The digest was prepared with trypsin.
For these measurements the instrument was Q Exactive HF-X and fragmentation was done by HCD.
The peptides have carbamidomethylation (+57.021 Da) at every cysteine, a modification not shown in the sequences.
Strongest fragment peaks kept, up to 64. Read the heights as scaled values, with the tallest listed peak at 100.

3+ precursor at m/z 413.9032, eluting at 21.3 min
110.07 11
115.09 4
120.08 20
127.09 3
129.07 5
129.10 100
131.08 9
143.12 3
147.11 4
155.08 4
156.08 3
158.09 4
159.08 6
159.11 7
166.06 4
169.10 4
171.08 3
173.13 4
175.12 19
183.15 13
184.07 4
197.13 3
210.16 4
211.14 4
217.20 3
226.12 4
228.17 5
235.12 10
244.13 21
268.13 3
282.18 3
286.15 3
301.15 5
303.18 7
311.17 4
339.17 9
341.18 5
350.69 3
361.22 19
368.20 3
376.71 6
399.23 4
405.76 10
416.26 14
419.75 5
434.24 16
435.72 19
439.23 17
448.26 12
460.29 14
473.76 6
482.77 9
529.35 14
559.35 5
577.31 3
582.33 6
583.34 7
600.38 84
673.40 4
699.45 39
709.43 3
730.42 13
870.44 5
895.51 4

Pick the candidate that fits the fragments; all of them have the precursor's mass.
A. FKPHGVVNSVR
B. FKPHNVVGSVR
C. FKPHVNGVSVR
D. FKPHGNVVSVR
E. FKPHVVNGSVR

The answer is FKPHGNVVSVR, option D.

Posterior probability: 99%
Fragment assignments: 110.07 is immonium H | 120.08 is immonium F | 158.09 is y1-NH3 | 175.12 is y1 | 341.18 is b6++ | 361.22 is y3 | 434.24 is y8++ | 460.29 is y4 | 473.76 is y9-H2O++ | 482.77 is y9++ | 559.35 is y5 | 673.40 is y6 | 730.42 is y7